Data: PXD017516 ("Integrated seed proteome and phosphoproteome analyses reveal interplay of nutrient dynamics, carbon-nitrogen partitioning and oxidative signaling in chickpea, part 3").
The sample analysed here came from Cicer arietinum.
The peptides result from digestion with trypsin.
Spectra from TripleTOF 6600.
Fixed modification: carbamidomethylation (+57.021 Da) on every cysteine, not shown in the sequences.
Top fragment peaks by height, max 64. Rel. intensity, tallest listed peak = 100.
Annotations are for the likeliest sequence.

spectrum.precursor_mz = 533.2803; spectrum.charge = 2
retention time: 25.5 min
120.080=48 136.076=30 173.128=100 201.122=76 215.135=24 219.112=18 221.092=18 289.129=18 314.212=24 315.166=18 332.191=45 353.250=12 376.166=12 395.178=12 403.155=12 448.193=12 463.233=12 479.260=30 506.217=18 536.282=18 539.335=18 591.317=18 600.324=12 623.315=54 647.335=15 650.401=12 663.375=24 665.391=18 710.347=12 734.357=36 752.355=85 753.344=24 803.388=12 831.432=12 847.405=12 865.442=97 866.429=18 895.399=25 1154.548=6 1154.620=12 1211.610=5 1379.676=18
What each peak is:
173.13 → a_2
865.44 → y_9
752.36 → y_8
201.12 → b_2
623.32 → y_7
120.08 → immonium F
332.19 → y_4
479.26 → y_5
314.21 → b_3
315.17 → y_4-NH3
536.28 → y_6
First choice: SLIESGFGAGK - secure
Chemical formula: C47H76N12O16
Calculated mass: 1064.5502 Da
Explained intensity: 54%
Backbone bonds with an ion: 6 of 10
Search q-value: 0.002
Source protein: Fruit protein pKIWI502 (LOC101499875, A0A1S2XZP0)
Residues: 185-195
Residues whose order the peaks leave open: S1-L2, G8-K11